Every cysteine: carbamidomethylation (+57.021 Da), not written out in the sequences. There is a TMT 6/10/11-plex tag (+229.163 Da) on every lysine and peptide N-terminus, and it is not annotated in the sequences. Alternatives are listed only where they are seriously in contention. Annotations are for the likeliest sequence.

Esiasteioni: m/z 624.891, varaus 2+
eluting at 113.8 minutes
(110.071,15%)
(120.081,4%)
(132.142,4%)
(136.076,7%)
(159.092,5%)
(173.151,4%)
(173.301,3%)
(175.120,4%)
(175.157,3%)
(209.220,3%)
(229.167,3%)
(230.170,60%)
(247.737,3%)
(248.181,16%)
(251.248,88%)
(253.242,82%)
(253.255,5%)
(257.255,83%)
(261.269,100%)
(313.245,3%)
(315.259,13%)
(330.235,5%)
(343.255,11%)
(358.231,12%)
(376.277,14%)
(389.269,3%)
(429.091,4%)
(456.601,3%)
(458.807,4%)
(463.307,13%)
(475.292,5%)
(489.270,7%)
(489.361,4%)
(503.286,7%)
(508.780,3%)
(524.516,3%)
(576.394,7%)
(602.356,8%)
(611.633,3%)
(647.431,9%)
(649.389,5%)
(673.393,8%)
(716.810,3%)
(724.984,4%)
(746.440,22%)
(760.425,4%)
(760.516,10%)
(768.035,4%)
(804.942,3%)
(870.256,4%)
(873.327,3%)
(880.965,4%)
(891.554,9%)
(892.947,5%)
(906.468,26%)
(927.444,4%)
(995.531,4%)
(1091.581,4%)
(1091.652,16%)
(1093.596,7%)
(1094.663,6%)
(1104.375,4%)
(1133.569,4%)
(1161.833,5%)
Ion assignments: 376.28 y(1), 489.36 y(2), 576.39 y(3), 647.43 y(4), 760.52 y(5), 891.55 y(6), 358.23 b(1), 489.27 b(2), 602.36 b(3), 673.39 b(4), 760.43 b(5), 330.24 a(1), 230.17 tag ion
Ranking:
- QMLASLK | highly likely, 90%
Molecular formula: C50[13C]8H103N11[15N]2O14S | Explained intensity: 20% | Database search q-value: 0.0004 | Observed mass: 1247.767 Da | Stretches of unproven order: none

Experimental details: Source organism: Mytilus galloprovincialis. Experimental condition: run type: fraction series; material: gills; mixed conditions: control, solvent control (acetone) and TDCPP 10 µg/L at 7 and 28 days; extract: high pH reversed-phase peptide fraction; fraction: fraction 8. Proteolysis: trypsin. The mass spectrometer used for acquisition was LTQ Orbitrap Elite.